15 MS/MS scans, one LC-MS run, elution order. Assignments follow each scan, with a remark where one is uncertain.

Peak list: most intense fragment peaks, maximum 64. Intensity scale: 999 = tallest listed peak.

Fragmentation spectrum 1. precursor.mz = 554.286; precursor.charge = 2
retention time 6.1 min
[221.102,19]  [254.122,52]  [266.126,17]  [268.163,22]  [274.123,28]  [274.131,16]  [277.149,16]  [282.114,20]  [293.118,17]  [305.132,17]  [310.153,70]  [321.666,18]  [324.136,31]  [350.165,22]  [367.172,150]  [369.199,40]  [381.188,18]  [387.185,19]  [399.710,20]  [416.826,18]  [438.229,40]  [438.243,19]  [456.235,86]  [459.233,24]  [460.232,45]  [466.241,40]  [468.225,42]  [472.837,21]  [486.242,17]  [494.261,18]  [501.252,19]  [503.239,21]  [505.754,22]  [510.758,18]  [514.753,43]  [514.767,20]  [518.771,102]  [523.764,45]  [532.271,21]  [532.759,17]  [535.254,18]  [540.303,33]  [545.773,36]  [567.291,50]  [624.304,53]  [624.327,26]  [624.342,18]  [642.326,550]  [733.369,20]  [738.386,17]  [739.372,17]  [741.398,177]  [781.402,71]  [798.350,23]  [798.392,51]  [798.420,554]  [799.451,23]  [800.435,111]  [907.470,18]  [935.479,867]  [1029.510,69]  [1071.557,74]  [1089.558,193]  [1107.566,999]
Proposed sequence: ATHGVSVSH(cam)R 75%
Annotated peaks:
y(2) 369.199
y(3) 456.235
y(5) 642.326
y(5)^2 321.666
y(6) 741.398
y(7) 798.420
y(7)^2 399.710
y(8) 935.479
y(9)^2 518.771
b(3) 310.153
b(4) 367.172
b(5) 466.241
b(8) 739.372
y(3)-H2O 438.229
y(5)-H2O 624.327
y(7)-NH3 781.402
y(8)-H2O^2 459.233
b(6)-H2O 535.254
a(5) 438.243
precursor-NH3^2 545.773
precursor 1107.566
int VSH(cam) 381.188

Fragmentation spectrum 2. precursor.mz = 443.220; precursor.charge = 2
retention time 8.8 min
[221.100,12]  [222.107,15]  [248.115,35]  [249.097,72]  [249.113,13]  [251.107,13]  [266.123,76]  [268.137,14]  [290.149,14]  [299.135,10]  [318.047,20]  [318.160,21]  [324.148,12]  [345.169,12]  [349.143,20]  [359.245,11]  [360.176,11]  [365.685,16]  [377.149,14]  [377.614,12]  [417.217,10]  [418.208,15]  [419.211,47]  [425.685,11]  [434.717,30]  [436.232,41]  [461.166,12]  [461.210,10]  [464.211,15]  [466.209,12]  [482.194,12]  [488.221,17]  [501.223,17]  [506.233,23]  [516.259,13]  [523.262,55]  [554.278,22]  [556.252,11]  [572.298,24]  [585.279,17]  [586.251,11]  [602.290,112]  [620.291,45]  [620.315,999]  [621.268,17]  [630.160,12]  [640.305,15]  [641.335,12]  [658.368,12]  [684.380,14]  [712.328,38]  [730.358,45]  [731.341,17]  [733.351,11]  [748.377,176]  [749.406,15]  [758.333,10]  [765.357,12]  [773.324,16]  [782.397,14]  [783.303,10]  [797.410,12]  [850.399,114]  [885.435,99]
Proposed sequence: HQPSGGFR 99%
Monoisotopic mass: 884.4253 Da
Annotated peaks:
y(4) 436.232
y(5) 523.262
y(6) 620.315
y(7) 748.377
b(2) 266.123
y(4)-NH3 419.211
y(5)-NH3 506.233
y(7)-H2O 730.358
y(7)-NH3 731.341
y(7)-H2O^2 365.685
b(2)-H2O 248.115
b(2)-NH3 249.097
b(3)-H2O 345.169
precursor 885.435
int PSGG 299.135

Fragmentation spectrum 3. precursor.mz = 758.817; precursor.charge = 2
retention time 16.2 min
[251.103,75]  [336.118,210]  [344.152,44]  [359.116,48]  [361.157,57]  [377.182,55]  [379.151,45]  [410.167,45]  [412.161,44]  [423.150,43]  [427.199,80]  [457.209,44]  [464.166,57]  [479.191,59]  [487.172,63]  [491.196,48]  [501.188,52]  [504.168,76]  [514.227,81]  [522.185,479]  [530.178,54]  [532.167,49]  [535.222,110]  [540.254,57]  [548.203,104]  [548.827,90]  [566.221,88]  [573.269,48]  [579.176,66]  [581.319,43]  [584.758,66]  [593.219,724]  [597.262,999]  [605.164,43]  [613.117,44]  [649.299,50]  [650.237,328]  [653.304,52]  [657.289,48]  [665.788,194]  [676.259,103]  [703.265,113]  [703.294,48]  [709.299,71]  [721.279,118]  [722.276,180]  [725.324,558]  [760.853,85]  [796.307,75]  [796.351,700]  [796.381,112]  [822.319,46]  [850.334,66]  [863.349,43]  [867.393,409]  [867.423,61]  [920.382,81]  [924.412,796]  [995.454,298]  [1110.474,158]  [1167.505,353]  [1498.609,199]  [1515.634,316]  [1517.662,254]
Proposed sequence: ADYGDAGAAQGYSDR 99%
Monoisotopic mass: 1515.6226 Da
Annotated peaks:
y(3) 377.182
y(5) 597.262
y(6) 725.324
y(7) 796.351
y(8) 867.393
y(9) 924.412
y(10) 995.454
y(11) 1110.474
y(12) 1167.505
y(13)^2 665.788
b(5) 522.185
b(6) 593.219
b(7) 650.237
b(8) 721.279
b(10) 920.382
b(5)-H2O 504.168
b(8)-H2O 703.265
int YS 251.103
int DYG 336.118
int GYSD 423.150

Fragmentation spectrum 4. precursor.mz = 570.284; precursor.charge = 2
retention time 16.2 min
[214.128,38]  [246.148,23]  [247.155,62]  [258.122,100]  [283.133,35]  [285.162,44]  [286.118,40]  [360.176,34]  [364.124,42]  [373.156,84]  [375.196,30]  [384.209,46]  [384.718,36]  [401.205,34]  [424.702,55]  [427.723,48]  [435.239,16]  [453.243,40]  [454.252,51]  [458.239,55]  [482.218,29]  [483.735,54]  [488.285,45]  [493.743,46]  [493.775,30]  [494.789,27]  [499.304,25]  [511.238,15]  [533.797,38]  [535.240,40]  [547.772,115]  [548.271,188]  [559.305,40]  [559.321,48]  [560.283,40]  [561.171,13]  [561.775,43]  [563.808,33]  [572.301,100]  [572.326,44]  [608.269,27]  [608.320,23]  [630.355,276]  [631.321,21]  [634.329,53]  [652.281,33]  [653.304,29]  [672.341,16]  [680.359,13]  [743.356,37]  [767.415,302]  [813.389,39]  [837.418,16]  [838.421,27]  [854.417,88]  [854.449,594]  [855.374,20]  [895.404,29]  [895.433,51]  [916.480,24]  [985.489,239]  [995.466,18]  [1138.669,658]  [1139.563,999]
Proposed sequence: (cam)-PMSHAALEAR 80%
Annotated peaks:
y(3) 375.196
y(4) 488.285
y(5) 559.321
y(6) 630.355
y(7) 767.415
y(7)^2 384.209
y(8) 854.449
y(8)^2 427.723
y(9) 985.489
b(2) 286.118
b(3) 373.156
b(6) 652.281
y(8)-NH3 837.418
a(2) 258.122
precursor-NH3^2 561.775
precursor 1139.563

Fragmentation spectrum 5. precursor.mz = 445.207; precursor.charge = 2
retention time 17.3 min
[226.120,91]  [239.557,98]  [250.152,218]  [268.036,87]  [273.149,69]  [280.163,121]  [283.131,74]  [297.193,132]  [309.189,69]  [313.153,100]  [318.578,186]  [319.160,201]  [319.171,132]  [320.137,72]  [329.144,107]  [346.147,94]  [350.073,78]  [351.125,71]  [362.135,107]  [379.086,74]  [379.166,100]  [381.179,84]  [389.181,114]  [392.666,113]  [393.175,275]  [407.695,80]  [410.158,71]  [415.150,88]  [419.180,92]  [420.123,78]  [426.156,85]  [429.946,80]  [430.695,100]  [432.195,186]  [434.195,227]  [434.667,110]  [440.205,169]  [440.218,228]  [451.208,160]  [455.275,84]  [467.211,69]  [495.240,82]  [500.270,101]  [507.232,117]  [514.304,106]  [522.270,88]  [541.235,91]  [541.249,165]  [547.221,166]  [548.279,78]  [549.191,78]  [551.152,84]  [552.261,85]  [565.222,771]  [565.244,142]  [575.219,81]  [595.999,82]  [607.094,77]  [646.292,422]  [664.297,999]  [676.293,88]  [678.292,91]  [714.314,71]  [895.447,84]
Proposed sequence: GS(-h2o)VVDMDGK 45%; GSVVDMD(-h2o)GK 20%; GSVVD(-h2o)MDGK 20%
The peaks do not settle the modification site.
Annotated peaks under the best match:
y(3) 319.160
y(5) 565.222
y(6) 664.297
b(3) 226.120
b(5) 440.218
y(4)-H2O 432.195
y(5)-H2O 547.221
y(6)-H2O 646.292
y(8)-H2O^2 407.695

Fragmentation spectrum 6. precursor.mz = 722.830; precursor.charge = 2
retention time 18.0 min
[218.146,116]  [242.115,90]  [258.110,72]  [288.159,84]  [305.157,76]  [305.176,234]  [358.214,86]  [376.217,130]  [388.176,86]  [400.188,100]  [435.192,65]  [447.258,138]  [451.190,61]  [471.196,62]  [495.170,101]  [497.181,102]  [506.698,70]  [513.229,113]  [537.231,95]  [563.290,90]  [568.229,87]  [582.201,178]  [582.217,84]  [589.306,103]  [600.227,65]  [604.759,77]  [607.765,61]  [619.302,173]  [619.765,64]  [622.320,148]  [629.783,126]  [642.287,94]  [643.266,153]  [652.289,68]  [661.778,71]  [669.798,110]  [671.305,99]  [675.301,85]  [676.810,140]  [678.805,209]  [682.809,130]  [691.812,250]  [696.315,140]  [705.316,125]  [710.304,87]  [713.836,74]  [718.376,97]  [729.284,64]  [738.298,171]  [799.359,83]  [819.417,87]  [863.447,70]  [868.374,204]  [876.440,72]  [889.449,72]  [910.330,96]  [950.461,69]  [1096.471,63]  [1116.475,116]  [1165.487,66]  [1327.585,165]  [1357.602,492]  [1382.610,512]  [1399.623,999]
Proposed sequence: AAAADASTVTDAASAK and an aluminium ion in place of three protons (+23.958 Da), position not fixed by the fragments 40%
Annotated peaks:
y(2) 218.146
y(3) 305.176
y(4) 376.217
y(5) 447.258
y(9) 863.447
y(10) 950.461
b(6) 495.170
b(7) 582.217
y(3)-NH3 288.159
y(4)-H2O 358.214
y(13)-NH3^2 607.765
y(14)-NH3^2 643.266
y(15)-NH3^2 678.805
precursor-H2O^2 713.836

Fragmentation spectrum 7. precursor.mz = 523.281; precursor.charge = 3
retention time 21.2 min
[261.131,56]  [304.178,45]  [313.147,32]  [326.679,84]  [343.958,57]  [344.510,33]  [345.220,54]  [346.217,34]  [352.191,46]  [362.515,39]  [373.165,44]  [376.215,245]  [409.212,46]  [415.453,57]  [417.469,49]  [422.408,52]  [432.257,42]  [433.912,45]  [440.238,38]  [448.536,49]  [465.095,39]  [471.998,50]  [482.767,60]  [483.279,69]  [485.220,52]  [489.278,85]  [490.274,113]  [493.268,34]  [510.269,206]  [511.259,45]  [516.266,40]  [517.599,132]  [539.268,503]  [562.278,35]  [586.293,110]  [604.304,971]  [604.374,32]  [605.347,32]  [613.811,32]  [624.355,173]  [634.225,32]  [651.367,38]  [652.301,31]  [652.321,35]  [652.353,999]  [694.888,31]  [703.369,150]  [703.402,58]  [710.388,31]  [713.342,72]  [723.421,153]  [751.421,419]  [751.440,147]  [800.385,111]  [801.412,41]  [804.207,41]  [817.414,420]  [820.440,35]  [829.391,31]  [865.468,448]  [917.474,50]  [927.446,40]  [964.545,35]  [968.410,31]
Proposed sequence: RHSSALVNVN(deam)GSIGR 99%
Monoisotopic mass: 1566.8227 Da
Annotated peaks:
y(3) 345.220
y(4) 432.257
y(5) 489.278
y(6) 604.304
y(7) 703.369
y(7)^2 352.191
y(8) 817.414
y(8)^2 409.212
b(5) 539.268
b(6) 652.353
b(6)^2 326.679
b(7) 751.421
b(7)^2 376.215
b(8) 865.468
b(9) 964.545
b(9)^2 482.767
y(6)-H2O 586.293
y(8)-NH3 800.385
b(5)-H2O^2 261.131
a(6) 624.355
precursor-NH3^3 517.599

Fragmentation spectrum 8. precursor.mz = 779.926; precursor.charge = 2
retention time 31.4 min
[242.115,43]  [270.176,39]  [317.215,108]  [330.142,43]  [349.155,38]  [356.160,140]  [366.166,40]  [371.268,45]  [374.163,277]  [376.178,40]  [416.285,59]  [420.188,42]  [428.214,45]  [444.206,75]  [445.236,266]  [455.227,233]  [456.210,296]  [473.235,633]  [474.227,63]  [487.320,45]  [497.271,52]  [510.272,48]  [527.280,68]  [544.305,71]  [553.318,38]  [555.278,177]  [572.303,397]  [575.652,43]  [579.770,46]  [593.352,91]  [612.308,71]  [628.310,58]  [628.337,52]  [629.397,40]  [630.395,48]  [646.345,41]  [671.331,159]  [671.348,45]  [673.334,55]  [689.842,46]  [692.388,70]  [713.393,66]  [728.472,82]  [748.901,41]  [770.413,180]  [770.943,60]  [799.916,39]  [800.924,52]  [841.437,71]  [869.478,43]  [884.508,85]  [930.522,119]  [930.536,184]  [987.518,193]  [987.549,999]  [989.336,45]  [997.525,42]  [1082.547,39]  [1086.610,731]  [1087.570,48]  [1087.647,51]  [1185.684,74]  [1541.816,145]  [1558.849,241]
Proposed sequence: SATNVVGN(deam)SVAAAVVAK 98%
Monoisotopic mass: 1557.8362 Da
Annotated peaks:
y(3) 317.215
y(4) 416.285
y(5) 487.320
y(7) 629.397
y(8) 728.472
y(10) 930.522
y(11) 987.549
y(12) 1086.610
y(13) 1185.684
y(13)^2 593.352
b(4) 374.163
b(5) 473.235
b(6) 572.303
y(15)-NH3^2 692.388
b(3)-H2O 242.115
b(4)-H2O 356.160
b(5)-H2O 455.227
b(5)-NH3 456.210
b(6)-NH3 555.278
b(7)-NH3 612.308
a(6) 544.305
precursor 1558.849

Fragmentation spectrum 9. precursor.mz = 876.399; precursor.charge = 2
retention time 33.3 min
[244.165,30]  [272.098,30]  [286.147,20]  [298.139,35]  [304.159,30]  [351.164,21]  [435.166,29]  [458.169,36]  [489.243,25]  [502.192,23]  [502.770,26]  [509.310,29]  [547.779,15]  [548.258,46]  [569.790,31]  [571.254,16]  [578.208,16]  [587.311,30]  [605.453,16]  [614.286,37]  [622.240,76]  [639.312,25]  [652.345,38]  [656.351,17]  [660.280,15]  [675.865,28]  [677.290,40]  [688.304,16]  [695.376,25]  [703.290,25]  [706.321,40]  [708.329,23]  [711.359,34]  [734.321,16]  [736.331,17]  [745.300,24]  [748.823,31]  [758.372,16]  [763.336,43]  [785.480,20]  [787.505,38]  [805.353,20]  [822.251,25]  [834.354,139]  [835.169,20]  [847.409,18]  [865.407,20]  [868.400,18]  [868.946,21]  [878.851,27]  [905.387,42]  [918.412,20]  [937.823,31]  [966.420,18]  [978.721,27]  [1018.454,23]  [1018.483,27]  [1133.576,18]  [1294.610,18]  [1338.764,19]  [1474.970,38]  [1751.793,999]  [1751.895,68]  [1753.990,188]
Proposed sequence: C(pyrocam)KDAYLLAASEQDER 35%
Annotated peaks:
y(2) 304.159
y(6) 763.336
y(7) 834.354
y(8) 905.387
y(9) 1018.483
y(11) 1294.610
b(4) 458.169
b(6) 734.321
b(7) 847.409
y(2)-H2O 286.147
y(6)-H2O 745.300
y(11)-NH3^2 639.312
a(6) 706.321
precursor 1751.793

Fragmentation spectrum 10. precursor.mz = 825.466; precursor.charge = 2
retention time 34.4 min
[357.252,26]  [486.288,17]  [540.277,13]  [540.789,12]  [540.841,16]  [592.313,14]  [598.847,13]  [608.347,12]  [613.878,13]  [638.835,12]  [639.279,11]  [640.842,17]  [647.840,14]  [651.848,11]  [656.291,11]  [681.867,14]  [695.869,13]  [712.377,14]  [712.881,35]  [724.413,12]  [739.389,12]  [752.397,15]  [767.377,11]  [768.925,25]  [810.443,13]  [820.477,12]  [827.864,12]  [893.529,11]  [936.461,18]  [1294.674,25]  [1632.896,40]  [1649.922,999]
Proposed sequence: LLNDN(deam)GLRPAVEPLK 50%; LLN(deam)DNGLRPAVEPLK 20%
The peaks do not settle the modification site.
Annotated peaks under the best match:
y(3) 357.252
y(4) 486.288
y(13)^2 712.377
y(14)^2 768.925
b(13)^2 695.869
b(14)^2 752.397
b(12)-NH3^2 638.835
precursor 1649.922

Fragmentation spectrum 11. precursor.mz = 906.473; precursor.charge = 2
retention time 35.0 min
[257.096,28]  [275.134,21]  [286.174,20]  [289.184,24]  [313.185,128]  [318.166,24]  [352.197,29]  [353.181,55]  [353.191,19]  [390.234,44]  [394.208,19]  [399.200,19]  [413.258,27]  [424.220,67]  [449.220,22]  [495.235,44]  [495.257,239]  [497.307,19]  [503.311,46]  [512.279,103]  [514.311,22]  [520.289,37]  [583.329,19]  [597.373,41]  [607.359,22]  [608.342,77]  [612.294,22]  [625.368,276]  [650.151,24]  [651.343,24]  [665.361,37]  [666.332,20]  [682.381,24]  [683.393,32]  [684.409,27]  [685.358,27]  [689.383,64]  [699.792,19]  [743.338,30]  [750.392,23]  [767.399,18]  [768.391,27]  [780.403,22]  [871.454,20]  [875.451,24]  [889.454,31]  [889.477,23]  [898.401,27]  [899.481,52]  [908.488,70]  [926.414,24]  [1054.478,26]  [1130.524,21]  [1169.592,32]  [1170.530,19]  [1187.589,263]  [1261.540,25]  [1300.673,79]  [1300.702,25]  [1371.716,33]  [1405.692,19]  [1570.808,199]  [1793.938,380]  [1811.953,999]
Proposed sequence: QIAGAALGT(-h2o)DGSVDAITAAK 35%; QIAGAALGTD(-h2o)GSVDAITAAK 25%; QIAGAALGTDGS(-h2o)VDAITAAK 25%
The peaks do not settle the modification site.
Annotated peaks under the best match:
y(3) 289.184
y(4) 390.234
y(5) 503.311
y(7) 689.383
y(13) 1187.589
y(14) 1300.673
y(15) 1371.716
y(17)^2 750.392
y(18) 1570.808
b(3) 313.185
b(6) 512.279
b(7) 625.368
b(8) 682.381
y(13)-H2O 1169.592
b(4)-H2O 352.197
b(4)-NH3 353.181
b(5)-NH3 424.220
b(6)-NH3 495.257
b(7)-H2O 607.359
b(7)-NH3 608.342
b(8)-NH3 665.361
b(16)-NH3 1405.692
a(7) 597.373
precursor 1811.953
int AIT 286.174

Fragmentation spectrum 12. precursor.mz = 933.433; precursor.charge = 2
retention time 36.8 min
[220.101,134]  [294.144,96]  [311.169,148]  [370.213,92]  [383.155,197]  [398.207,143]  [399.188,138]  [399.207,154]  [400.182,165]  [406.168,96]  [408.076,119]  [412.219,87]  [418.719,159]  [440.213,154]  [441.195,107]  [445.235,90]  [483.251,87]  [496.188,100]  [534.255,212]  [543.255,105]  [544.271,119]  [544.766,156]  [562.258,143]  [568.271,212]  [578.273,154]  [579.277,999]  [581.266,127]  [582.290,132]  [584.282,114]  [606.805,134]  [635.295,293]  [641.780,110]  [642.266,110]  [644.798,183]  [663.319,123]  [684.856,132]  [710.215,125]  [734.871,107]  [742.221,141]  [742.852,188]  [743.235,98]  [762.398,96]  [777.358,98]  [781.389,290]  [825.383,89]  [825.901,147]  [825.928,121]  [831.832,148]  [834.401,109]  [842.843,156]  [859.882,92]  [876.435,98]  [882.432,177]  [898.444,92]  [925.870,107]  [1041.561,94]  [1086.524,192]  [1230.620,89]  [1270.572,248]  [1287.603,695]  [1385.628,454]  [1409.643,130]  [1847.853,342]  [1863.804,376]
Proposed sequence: APSPSQVNTGFSNPVSNY 90%
Monoisotopic mass: 1864.8592 Da
Annotated peaks:
y(3) 383.155
y(5) 579.277
b(5) 440.213
b(6) 568.271
b(8) 781.389
b(9) 882.432
b(11) 1086.524
b(13) 1287.603
y(5)-NH3 562.258
y(13)-NH3 1409.643
b(13)-NH3 1270.572
a(5) 412.219
int NPV 311.169
int SNPV 398.207
int SPSQ 400.182

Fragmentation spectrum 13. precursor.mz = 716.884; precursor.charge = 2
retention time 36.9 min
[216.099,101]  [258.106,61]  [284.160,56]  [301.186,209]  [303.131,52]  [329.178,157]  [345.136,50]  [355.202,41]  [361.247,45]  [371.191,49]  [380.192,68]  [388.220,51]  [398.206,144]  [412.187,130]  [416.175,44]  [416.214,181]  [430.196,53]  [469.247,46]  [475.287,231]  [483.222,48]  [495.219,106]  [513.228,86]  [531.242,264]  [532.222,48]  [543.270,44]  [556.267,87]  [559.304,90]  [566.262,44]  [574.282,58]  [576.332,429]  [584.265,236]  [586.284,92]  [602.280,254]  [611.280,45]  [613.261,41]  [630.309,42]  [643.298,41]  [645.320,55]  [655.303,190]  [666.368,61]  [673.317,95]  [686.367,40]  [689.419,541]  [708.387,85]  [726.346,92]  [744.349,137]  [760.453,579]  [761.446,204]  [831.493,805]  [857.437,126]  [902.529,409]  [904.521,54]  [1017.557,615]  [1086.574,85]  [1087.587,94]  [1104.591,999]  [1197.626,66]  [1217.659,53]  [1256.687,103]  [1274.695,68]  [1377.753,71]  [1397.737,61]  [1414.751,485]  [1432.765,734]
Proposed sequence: TGGLSDAAALTNTLK 99%
Monoisotopic mass: 1431.7569 Da
Annotated peaks:
y(3) 361.247
y(4) 475.287
y(5) 576.332
y(6) 689.419
y(7) 760.453
y(8) 831.493
y(9) 902.529
y(10) 1017.557
y(11) 1104.591
y(12) 1217.659
y(13) 1274.695
y(14)^2 666.368
b(3) 216.099
b(4) 329.178
b(5) 416.214
b(6) 531.242
b(7) 602.280
b(8) 673.317
b(9) 744.349
b(10) 857.437
y(5)-NH3 559.304
y(11)-H2O 1086.574
y(13)-H2O 1256.687
b(5)-H2O 398.206
b(6)-H2O 513.228
b(7)-H2O 584.265
b(8)-H2O 655.303
b(9)-H2O 726.346
a(4) 301.186
a(5) 388.220
a(7) 574.282
a(8) 645.320
precursor 1432.765
int DAA 258.106

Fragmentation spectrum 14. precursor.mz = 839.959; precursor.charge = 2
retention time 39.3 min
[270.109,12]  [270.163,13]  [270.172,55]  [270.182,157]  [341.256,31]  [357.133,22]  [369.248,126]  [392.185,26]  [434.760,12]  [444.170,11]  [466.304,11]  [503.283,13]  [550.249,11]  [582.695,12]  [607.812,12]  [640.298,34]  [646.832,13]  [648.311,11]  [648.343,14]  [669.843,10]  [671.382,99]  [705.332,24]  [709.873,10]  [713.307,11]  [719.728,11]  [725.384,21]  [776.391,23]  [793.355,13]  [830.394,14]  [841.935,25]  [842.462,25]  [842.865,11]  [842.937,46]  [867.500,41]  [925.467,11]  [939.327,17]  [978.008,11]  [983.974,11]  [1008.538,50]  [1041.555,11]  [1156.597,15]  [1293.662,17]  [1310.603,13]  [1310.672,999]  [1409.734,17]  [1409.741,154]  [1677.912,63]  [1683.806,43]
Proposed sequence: GVIVPGN(deam)SSPVPALSAGR 90%
Monoisotopic mass: 1677.9050 Da
Annotated peaks:
y(7) 671.382
y(9) 867.500
y(11) 1041.555
y(12) 1156.597
y(14) 1310.672
y(15) 1409.741
b(3) 270.182
b(4) 369.248
b(5) 466.304
b(8) 725.384
b(11) 1008.538
y(14)-NH3 1293.662
y(14)-H2O^2 646.832
a(4) 341.256
int PGN(deam) 270.109
int PGN(deam)SS 444.170

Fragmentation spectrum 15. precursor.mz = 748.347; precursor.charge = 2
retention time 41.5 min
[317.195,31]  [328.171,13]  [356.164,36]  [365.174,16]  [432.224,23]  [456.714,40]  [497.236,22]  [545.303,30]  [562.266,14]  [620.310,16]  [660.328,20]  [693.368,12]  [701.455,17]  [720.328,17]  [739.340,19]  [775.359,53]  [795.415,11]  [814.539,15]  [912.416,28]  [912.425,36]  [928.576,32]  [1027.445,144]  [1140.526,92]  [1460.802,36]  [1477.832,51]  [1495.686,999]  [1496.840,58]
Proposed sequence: C(pyrocam)LVLDHDDLDAAR 75%
Annotated peaks:
y(3) 317.195
y(4) 432.224
y(5) 545.303
y(6) 660.328
y(7) 775.359
y(8) 912.416
y(8)^2 456.714
y(9) 1027.445
y(10) 1140.526
y(11)^2 620.310
b(3) 356.164
a(3) 328.171
precursor-H2O^2 739.340
precursor 1495.686

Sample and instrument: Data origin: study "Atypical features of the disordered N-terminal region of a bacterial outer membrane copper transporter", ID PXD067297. Material from Caulobacter vibrioides NA1000 was analysed. Sample conditions: strain: NA1000; medium: PYE. Digestion was done with trypsin. Data acquired on timsTOF Pro.